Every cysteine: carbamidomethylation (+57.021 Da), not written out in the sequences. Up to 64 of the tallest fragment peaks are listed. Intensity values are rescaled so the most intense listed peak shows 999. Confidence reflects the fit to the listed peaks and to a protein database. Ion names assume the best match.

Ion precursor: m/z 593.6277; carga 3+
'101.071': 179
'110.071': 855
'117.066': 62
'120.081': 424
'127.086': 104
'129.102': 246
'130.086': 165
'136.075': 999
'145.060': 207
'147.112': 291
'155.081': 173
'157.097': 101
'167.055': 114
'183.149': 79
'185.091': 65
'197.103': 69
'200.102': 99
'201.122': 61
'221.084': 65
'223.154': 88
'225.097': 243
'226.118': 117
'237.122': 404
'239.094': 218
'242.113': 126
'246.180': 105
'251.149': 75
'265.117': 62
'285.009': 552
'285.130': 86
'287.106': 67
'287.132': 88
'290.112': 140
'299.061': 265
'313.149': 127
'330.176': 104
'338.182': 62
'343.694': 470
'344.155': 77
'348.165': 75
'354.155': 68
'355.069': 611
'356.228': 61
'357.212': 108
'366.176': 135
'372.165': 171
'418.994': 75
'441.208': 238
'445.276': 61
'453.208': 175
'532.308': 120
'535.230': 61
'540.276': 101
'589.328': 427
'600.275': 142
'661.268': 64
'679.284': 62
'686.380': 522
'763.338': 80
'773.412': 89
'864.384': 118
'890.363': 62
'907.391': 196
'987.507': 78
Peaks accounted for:
101.071 imm Q
110.071 imm H
117.066 a1
120.081 imm F
127.086 internal PG-CO
129.102 y1-H2O
130.086 y1-NH3
136.075 imm Y
145.060 b1
147.112 y1
155.081 internal PG
157.097 internal SP-CO
185.091 internal SP
197.103 internal SH-CO
200.102 internal AQ
223.154 internal HI-CO
225.097 internal SH
242.113 internal SPG
246.180 y2
251.149 internal HI
287.132 internal SAQ
290.112 b2-H2O
313.149 internal PGSA
338.182 internal SHI
343.694 y7++
344.155 internal GSAQ
354.155 internal FSH-H2O
356.228 y3-H2O
357.212 y3-NH3
366.176 internal HID
372.165 internal FSH
441.208 internal PGSAQ
445.276 y4
453.208 internal SHID
532.308 y5
535.230 internal YFSH
540.276 internal PGSAQV
589.328 y6
661.268 b5-H2O
679.284 b5
686.380 y7
773.412 y8
907.391 b7
987.507 y10
Plausible peptides: {"[+43.0058]-TYFSHIDVSPGSAQVK": 0.90}
Mods: carbamylation on the N-terminus
Molecular formula: C79H119N21O26
Calculated mass: 1777.8635 Da
Cleavages seen: 11 of 15
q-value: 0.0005
Residues the ladder does not order: Y2-H5, A13-Q14

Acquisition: The origin of the sample is Rattus norvegicus. Conditions of this sample: method: nanoLC-MS/MS, data-dependent acquisition, label-free. Protein cleavage by trypsin.